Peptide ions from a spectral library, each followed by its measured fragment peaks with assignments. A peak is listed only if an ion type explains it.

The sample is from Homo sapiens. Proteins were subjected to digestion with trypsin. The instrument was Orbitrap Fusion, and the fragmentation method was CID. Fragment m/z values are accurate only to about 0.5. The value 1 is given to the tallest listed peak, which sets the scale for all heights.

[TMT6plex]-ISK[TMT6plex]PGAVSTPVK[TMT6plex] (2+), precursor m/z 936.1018
376.4 | 0.205 = y1
485.4 | 0.054 = y8-H2O++
572.4 | 0.586 = y3
573.4 | 0.097 = y3 iso1
673.5 | 0.172 = y4
721.5 | 0.101 = y10++
759.7 | 0.103 = a3
760.5 | 0.557 = y5
764.9 | 0.177 = y11++
769.6 | 0.147 = b3-H2O
770.7 | 0.084 = b3-H2O iso1
787.6 | 0.906 = b3
859.4 | 0.177 = y6
987.7 | 0.054 = y8
1012.7 | 0.177 = b6
1066.7 | 0.084 = y9-H2O
1084.8 | 1.000 = y9
1085.8 | 0.289 = y9 iso1
1094.8 | 0.090 = b7-NH3
1111.9 | 0.258 = b7
1112.8 | 0.085 = b7 iso1
1198.8 | 0.177 = b8
1271.9 | 0.077 = a9
1281.8 | 0.071 = b9-H2O
1299.8 | 0.532 = b9
1300.8 | 0.129 = b9 iso1
1496.0 | 0.273 = b11
1497.0 | 0.074 = b11 iso1
1529.1 | 0.128 = y11
Confidence: 99%

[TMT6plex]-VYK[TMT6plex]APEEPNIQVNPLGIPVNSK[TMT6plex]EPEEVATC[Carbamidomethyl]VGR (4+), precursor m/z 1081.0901
574.1 | 0.111 = b6++
638.6 | 0.274 = b7++
744.2 | 0.343 = b9++
794.7 | 0.048 = y20+++
800.7 | 0.317 = b10++
849.6 | 0.060 = b3
864.8 | 0.767 = b11++
914.3 | 0.521 = b12++
920.7 | 0.108 = b4
921.8 | 0.048 = b4 iso1
971.4 | 0.747 = b13++
1001.3 | 1.000 = y16++
1057.9 | 0.103 = y17++
1117.6 | 0.157 = y10
1118.5 | 0.086 = y10 iso1
1143.1 | 0.111 = y19++
1146.9 | 0.082 = b6
1147.8 | 0.056 = b6 iso1
1161.5 | 0.144 = b17++
1182.3 | 0.047 = y20-H2O++
1191.5 | 0.805 = y20++
1248.5 | 0.611 = y21++
1275.8 | 0.160 = b7
1276.9 | 0.119 = b7 iso1
1298.1 | 0.248 = y22++
1332.1 | 0.109 = y32+++
1362.1 | 0.105 = y23++
1600.0 | 0.055 = b10
Confidence: 99%

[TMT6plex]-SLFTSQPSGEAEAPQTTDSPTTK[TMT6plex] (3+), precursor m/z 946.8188
376.3 | 0.062 = y1
477.3 | 0.080 = y2
653.1 | 1.000 = y10++
668.2 | 0.083 = b11++
675.5 | 0.336 = y4
678.4 | 0.082 = b4
679.6 | 0.102 = y11-H2O++
688.6 | 0.318 = y11++
723.6 | 0.086 = b12-H2O++
732.5 | 0.177 = b12++
762.5 | 0.337 = y5
763.5 | 0.122 = y5 iso1
768.1 | 0.513 = b13++
788.5 | 0.097 = y13++
877.5 | 0.263 = y6
878.5 | 0.084 = y6 iso1
893.5 | 0.641 = b6
894.6 | 0.205 = b6 iso1
930.9 | 0.156 = b16++
972.7 | 0.155 = b17-H2O++ or b7-H2O
973.8 | 0.326 = y17++
978.6 | 0.198 = y7
979.5 | 0.059 = y7 iso1
1077.7 | 0.059 = b8
1079.6 | 0.126 = y8
1082.9 | 0.320 = b19++
1223.3 | 0.053 = b22-H2O++
1232.3 | 0.065 = b22++
1263.7 | 0.093 = b10
1264.7 | 0.089 = b10 iso1
1304.8 | 0.631 = y10
1305.8 | 0.420 = y10 iso1
1334.8 | 0.080 = b11
1335.7 | 0.066 = b11 iso1
1375.7 | 0.100 = y11
1376.8 | 0.084 = y11 iso1
1463.8 | 0.161 = b12
1464.8 | 0.171 = b12 iso1
1534.8 | 0.593 = b13
1535.8 | 0.511 = b13 iso1
Confidence: 99%